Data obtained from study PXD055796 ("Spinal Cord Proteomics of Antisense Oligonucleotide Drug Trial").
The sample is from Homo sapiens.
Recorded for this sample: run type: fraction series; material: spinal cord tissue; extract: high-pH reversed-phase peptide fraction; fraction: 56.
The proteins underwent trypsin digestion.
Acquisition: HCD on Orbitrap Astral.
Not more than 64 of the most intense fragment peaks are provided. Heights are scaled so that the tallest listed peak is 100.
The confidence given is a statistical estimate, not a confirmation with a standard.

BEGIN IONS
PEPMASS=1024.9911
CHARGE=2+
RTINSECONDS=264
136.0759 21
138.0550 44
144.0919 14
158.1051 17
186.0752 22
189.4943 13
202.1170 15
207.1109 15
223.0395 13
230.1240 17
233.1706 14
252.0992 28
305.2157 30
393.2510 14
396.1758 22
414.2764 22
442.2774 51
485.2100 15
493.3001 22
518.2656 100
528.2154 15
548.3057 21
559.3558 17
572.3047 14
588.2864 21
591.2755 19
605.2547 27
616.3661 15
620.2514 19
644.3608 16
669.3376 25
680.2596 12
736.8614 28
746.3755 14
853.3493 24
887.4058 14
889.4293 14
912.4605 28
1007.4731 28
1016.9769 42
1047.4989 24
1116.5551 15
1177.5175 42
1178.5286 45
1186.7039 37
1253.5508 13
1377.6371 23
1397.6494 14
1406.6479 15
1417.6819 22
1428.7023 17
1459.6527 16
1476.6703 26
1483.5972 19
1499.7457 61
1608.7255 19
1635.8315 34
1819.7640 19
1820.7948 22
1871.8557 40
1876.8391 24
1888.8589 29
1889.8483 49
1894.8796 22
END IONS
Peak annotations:
- y4, 518.27
- y6 +ID, 746.38
- y10, 1177.52
- y13 +ALD, 1476.67
- b1 +(tmtpro)-H, 442.28
- y13-NH3, 1459.65
- a1, 414.28
- cleaved tag, 305.22
- y10 M+1, 1178.53
Match: (tmtpro)-HMALDMGNEIDTQNR (90%)
Chemical formula: C77[13C]7H138N24[15N]2O29S2 | Mass error: -3.1 ppm | Share of listed intensity explained: 22% | Bonds covered: 5 of 14 | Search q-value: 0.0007 | Protein match: Synaptosomal-associated protein 25 (SNAP25, P60880) | Protein positions: 162-176 | Taxon: Homo sapiens | Order not shown by the fragments: A3-D5, M6-E9, I10-D11, T12-R15